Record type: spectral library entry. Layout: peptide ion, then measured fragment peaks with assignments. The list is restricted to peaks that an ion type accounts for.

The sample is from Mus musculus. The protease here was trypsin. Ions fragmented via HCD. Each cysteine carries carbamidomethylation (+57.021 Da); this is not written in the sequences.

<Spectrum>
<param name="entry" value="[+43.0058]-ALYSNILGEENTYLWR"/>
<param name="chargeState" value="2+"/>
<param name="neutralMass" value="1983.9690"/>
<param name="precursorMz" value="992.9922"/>
<mass_to_charge>115.0504 136.0759 175.1190 200.1396 202.0825 228.1345 249.1598 251.1028 277.1548 315.1663 341.2191 344.1715 346.1761 347.1348 361.1982 363.2018 364.1872 365.1458 391.1978 450.2343 460.2195 474.2830 478.2308 574.2599 592.2728 637.3457 688.3314 705.3573 738.3926 852.4379 963.4609 981.4813 1110.5248 1149.5367 1150.5275 1167.5438 1262.6139 1263.6104 1280.6283 1393.7179 1507.7518 1577.7555 1594.7903</mass_to_charge>
<rel_int>2 29 19 9 6 68 5 3 2 8 2 3 5 6 20 10 2 8 49 2 18 16 20 13 3 14 6 31 2 14 2 24 15 7 7 100 2 5 79 12 14 3 19</rel_int>
<ion>"b1" "immonium Y" "y1" "a2" "int. SN" "b2" "int. LY-CO" "int. YS" "int. LY" "int. SNI" "int. NIL" "y2-NH3" "int. LYS-H2O" "int. YSN-H2O" "y2" "a3" "int. LYS" "int. YSN" "b3" "a4" "b4-H2O" "y3" "b4" "b5-H2O" "b5" "y4" "b6-NH3" "b6" "y5" "y6" "y7-H2O" "y7" "y8" "y9-H2O" "y9-NH3" "y9" "y10-H2O" "y10-NH3" "y10" "y11" "y12" "y13-NH3" "y13"</ion>
</Spectrum>
Reliability: good, 90%

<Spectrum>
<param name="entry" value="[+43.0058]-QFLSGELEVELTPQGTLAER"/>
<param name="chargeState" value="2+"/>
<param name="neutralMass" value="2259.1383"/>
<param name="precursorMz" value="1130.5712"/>
<mass_to_charge>172.0721 175.1187 319.1405 375.2014 432.2251 519.2560 558.2643 705.3197 818.4080 871.4639 972.5117 1085.5969 1214.6378 1313.6997 1424.7540 1442.7467 1555.8363 1741.9039 1828.9486</mass_to_charge>
<rel_int>24 4 52 8 38 16 6 20 6 100 50 28 46 26 5 17 15 6 6</rel_int>
<ion>"b1" "y1" "b2" "y3" "b3" "b4" "b5-H2O" "b6" "b7" "y8" "y9" "y10" "y11" "y12" "y13-H2O" "y13" "y14" "y16" "y17"</ion>
</Spectrum>
Reliability: good, 90%

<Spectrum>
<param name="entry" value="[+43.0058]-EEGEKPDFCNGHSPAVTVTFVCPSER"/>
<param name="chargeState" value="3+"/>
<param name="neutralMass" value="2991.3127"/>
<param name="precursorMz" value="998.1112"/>
<mass_to_charge>110.0717 169.0975 173.0559 175.1195 187.0717 240.1347 249.1224 258.1449 298.1044 302.0988 316.1138 359.1205 369.2121 488.2455 648.2774 722.2841 722.7830 747.3471 765.8021 766.3030 849.8444 894.4141 995.4589 1094.5312 1180.5370 1189.0475 1189.5453 1195.5769 1294.6494 1462.7349 1549.7703</mass_to_charge>
<rel_int>29 9 12 6 6 6 6 9 6 9 9 24 7 10 26 7 7 27 6 7 8 31 61 27 11 17 27 63 23 100 30</rel_int>
<ion>"immonium H" "int. PA" "b1" "y1" "int. EG" "int. EK-H2O" "int. TF" "int. EK" "int. EGE-H2O" "b2" "int. EGE" "b3" "int. PAVT" "y4" "y5" "b12^2+" "b12^2+ 13C" "y6" "b13^2+" "b13^2+ 13C" "b15^2+" "y7" "y8" "y9" "y21-NH3^2+" "y21^2+" "y21^2+ 13C" "y10" "y11" "y13" "y14"</ion>
</Spectrum>
Reliability: good, 85%

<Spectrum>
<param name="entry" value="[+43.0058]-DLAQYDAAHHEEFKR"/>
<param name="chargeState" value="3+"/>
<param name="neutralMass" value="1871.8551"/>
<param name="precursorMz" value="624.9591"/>
<mass_to_charge>101.0716 110.0717 131.0456 136.0758 143.0816 157.1339 159.0401 175.1192 185.1288 200.1031 209.1031 244.1290 272.1246 343.1611 423.2177 450.2822 478.1950 491.7459 562.7844 579.3243 620.2978 620.7993 701.8287 708.3669 756.8499 757.3461 765.8572 801.3758 801.8800 845.4290 982.4855 1053.5205 1124.5646 1239.5786</mass_to_charge>
<rel_int>8 41 13 12 9 7 12 46 7 23 7 24 93 24 7 21 8 30 28 23 12 13 67 37 9 55 9 40 44 100 48 9 9 18</rel_int>
<ion>"immonium Q" "immonium H" "a1" "immonium Y" "int. AA" "int. LA-CO" "b1" "y1" "int. LA" "int. AQ" "int. AH" "a2" "b2" "b3" "y6^2+" "y3" "int. AQYD" "y7^2+" "y9^2+" "y4" "y10^2+" "y10^2+ 13C" "y11^2+" "y5" "y12-H2O^2+" "y12-NH3^2+" "y12^2+" "y13^2+" "y13^2+ 13C" "y6" "y7" "y8" "y9" "y10"</ion>
</Spectrum>
Reliability: good, 85%

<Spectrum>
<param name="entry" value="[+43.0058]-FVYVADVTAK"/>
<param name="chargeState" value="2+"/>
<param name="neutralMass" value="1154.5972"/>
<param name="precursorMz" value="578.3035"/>
<mass_to_charge>120.0810 129.1024 130.0864 136.0758 143.1181 147.1129 163.0866 171.1129 191.0815 218.1497 235.1441 263.1392 286.1389 290.1497 319.1975 387.1878 418.2667 449.2023 453.2126 533.2935 604.3307 703.3994 866.4619 965.5283</mass_to_charge>
<rel_int>56 15 4 49 3 9 69 4 100 9 24 13 5 44 25 9 17 9 5 13 41 36 59 9</rel_int>
<ion>"immonium F" "y1-H2O" "y1-NH3" "immonium Y" "int. VA-CO" "y1" "a1" "int. VA" "b1" "y2" "int. VY-CO" "int. VY" "int. VAD" "b2" "y3" "int. ADVT" "y4" "int. YVAD" "b3" "y5" "y6" "y7" "y8" "y9"</ion>
</Spectrum>
Reliability: good, 90%

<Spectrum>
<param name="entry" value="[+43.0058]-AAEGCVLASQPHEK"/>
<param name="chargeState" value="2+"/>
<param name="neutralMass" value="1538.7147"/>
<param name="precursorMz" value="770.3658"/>
<mass_to_charge>110.0717 115.0506 186.0875 201.0870 235.1192 258.1087 276.1553 315.1302 317.1289 329.0917 347.1030 364.1622 372.1509 413.2147 492.2595 510.2675 532.1834 621.2991 631.2552 638.3281 725.3582 778.3849 796.3968 909.4811 1008.5511 1168.5771 1225.6010</mass_to_charge>
<rel_int>5 24 38 11 18 13 5 35 7 12 7 5 26 7 7 100 13 6 6 6 30 4 73 88 37 16 30</rel_int>
<ion>"immonium H" "b1" "b2" "int. AE" "int. PH" "int. AEG" "y2" "b3" "int. GCV" "int. EGC-H2O" "int. EGC" "int. PHE" "b4" "y3" "y4-H2O" "y4" "b5" "y5-NH3" "b6" "y5" "y6" "y7-H2O" "y7" "y8" "y9" "y10" "y11"</ion>
</Spectrum>
Reliability: good, 90%